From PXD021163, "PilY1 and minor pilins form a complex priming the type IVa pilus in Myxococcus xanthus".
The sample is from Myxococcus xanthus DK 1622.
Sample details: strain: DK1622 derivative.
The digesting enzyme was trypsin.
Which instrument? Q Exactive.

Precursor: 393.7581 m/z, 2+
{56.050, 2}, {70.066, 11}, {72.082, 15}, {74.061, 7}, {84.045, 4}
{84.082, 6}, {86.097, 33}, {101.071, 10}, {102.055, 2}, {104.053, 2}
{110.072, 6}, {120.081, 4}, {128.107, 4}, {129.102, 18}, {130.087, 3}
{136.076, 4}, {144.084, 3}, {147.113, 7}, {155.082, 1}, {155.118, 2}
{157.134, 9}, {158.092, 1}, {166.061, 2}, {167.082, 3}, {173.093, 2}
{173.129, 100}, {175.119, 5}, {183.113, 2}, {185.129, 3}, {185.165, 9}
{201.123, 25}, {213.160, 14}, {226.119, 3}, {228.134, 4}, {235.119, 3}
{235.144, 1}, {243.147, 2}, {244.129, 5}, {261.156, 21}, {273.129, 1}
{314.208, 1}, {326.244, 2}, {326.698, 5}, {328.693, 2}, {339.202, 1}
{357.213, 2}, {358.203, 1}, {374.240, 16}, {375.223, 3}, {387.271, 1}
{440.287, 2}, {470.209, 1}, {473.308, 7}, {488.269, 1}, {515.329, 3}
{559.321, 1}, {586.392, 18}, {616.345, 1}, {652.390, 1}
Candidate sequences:
- TVLVINK (near certain)
Intensity explained: 74%
Bonds covered: 5 of 6
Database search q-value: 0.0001
Marked peaks:
147.11 → y1 +K
261.16 → y2 +N
374.24 → y3 +I
473.31 → y4 +V
586.39 → y5 +L
201.12 → b2 +TV
314.21 → b3 +L
129.10 → y1-H2O
130.09 → y1-NH3
243.15 → y2-H2O
244.13 → y2-NH3
357.21 → y3-NH3
183.11 → b2-H2O
74.06 → a1
173.13 → a2
185.17 → internal VL-CO
213.16 → internal VL
228.13 → internal IN
326.24 → internal LVI
440.29 → internal LVIN
72.08 → imm. V
84.08 → imm. K-NH3
86.10 → imm. L/I